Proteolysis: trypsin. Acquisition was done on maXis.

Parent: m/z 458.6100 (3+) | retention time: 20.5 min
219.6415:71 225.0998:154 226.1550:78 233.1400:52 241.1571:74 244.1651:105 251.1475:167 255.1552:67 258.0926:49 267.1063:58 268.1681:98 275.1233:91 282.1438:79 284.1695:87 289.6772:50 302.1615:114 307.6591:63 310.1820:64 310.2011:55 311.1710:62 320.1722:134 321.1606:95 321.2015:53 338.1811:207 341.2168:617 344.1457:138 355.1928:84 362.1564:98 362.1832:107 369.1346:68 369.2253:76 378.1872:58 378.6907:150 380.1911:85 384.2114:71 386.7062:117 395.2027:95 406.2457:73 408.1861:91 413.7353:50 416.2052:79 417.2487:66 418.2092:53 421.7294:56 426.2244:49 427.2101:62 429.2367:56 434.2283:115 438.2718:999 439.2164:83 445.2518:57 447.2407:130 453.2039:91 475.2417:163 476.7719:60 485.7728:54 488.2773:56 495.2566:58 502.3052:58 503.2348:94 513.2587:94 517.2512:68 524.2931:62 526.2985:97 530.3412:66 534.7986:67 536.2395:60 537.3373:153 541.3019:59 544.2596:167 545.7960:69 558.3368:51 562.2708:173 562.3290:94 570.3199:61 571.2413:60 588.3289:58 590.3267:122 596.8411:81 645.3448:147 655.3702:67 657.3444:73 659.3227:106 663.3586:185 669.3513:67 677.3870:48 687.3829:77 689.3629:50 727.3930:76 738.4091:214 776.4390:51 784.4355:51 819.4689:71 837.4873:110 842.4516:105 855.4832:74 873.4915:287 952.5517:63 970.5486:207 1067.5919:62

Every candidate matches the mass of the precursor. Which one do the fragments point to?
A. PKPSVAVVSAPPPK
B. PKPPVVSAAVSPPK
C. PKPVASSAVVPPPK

C
How many b and y ions match? 6 for A, 4 for B and 10 for C.

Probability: 0.99
Fragment ions:
mz,ion
438.27,y4
341.22,y3
738.41,b8
537.34,y5
837.49,b9
244.17,y2
562.33,b6-18
226.16,b2
219.64,y4^2
819.47,b9-18
952.55,y10
476.77,y10^2